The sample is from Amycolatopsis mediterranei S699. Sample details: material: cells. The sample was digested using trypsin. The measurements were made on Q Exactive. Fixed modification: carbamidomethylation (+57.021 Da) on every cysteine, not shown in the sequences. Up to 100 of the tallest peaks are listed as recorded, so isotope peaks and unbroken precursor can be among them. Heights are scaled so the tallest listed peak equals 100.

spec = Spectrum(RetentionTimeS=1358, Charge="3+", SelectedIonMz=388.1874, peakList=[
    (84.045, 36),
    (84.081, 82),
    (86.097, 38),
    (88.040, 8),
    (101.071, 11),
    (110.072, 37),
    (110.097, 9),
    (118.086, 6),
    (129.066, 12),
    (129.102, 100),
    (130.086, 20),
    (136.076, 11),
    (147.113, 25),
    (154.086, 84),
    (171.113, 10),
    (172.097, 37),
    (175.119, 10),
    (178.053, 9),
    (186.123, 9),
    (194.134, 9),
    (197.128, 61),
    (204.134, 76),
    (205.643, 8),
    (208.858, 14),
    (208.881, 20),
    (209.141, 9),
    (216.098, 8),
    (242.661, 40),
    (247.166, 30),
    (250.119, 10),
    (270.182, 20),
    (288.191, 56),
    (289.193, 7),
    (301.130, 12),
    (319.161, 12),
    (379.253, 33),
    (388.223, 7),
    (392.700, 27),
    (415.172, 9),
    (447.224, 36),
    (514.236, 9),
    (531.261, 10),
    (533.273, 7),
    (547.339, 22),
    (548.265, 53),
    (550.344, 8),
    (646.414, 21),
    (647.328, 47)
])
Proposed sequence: TNYHVTGADGK (very strong)
Calculated mass: 1161.5415 Da | Mass error: -0.9 ppm | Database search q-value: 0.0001 | Source protein: Glutamate dehydrogenase (RAM_35035, A0A9R0UC81) | Position in protein: 796-806 | Protein's organism: Amycolatopsis mediterranei | Measured neutral mass: 1161.540 Da | Order not shown by the fragments: G7-A8
Matched peaks:
imm(K-NH3) 84.081
imm(D) 88.040
imm(H) 110.072
y1-H2O 129.102
y1-NH3 130.086
imm(Y) 136.076
y1 147.113
y2-H2O 186.123
y2 204.134
b2 216.098
y3 319.161
y8++ 392.700
int NYH 415.172
y5 447.224
y10++ 531.261
y6 548.265
y7 647.328